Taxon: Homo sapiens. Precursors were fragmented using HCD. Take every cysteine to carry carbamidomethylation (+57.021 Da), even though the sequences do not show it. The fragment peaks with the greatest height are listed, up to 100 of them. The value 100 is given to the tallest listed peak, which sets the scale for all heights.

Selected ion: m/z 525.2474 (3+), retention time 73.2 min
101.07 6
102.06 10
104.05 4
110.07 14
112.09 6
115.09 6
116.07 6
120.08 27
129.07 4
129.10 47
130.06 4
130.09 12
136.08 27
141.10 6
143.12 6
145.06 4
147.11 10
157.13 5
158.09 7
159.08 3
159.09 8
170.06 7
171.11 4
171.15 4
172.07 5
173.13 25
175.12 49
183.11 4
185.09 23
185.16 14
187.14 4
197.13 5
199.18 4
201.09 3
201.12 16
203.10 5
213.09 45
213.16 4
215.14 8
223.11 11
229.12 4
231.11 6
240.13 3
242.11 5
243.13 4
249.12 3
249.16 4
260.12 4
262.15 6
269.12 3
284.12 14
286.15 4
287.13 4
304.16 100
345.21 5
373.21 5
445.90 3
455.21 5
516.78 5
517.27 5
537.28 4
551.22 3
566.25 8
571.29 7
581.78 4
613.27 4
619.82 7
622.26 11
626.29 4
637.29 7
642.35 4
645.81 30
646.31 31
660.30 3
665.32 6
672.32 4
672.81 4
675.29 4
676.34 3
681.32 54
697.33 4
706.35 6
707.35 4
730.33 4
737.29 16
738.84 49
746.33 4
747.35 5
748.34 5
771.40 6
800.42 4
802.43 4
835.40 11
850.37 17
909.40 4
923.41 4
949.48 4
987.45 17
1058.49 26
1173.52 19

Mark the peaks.
- y1+ +R, 175.12
- y2+ +E, 304.16
- y4+ +FD, 566.25
- y5+ +V, 665.32
- y7+ +EE, 923.41
- y10++ +PNR, 645.81
- y11++ +A, 681.32
- y12++ +D, 738.84
- b2+ +PD, 213.09
- b3+ +A, 284.12
- b8+, 909.40
- b8++, 455.21
- y1-NH3+, 158.09
- y2-H2O+, 286.15
- y2-NH3+, 287.13
- y10-NH3++, 637.29
- y11-H2O++, 672.32
- y11-NH3++, 672.81
- a2+, 185.09
- internal EV-CO, 201.12
- internal EV, 229.12
- internal PNREE, 626.29
- imm(E), 102.06
- imm(R-NH3), 112.09
- imm(F), 120.08
- y10++ isotope, 646.31

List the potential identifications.
PDAPNREEVFDER - 99%